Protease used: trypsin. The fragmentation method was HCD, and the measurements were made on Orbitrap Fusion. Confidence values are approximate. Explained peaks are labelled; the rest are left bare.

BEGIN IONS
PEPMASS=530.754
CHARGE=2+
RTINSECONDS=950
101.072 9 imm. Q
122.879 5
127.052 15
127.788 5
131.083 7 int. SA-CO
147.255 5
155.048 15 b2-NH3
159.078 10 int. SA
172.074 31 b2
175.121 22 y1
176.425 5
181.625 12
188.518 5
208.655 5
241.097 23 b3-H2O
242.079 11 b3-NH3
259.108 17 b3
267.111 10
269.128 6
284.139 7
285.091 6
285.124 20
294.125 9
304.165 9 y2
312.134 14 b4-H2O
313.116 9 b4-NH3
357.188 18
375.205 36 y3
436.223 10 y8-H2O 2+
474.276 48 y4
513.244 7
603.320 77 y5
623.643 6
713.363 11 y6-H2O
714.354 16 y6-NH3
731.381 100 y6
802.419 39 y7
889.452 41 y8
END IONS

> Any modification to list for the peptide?
No, nothing to report.

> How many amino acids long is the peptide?
Length: 10 residues.

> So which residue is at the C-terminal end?
Arginine, R.

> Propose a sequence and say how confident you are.
GNSAQEVAER
Probability: 99%